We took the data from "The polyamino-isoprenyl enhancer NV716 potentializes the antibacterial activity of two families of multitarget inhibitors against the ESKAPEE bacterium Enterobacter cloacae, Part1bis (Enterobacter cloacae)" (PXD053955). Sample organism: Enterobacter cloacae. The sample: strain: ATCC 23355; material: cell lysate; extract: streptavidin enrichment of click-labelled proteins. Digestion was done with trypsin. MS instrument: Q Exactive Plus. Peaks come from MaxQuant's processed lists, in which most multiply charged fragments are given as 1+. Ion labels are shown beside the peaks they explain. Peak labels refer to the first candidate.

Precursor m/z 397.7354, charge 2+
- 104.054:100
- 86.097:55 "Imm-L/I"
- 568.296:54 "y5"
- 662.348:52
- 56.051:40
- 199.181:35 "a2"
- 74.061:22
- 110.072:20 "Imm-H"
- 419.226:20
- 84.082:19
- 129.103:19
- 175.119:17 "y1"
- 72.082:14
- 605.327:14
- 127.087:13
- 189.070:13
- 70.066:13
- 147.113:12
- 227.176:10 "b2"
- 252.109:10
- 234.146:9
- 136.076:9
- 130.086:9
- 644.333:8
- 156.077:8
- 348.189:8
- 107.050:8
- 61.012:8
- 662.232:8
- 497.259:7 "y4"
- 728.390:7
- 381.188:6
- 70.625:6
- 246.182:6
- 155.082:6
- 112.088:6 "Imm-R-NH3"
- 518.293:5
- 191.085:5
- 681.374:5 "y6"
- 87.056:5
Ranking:
1. LIAQGHR, 90%
Mods: none | Elemental formula: C34H59N13O9 | Matched intensity: 30% | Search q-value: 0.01 | Protein: LacI family DNA-binding transcriptional regulator (HWQ14_10075, A0A7H8UEZ4) | Location: 174-180 | Species: Enterobacter cloacae | Order not shown by the fragments: Q4-H6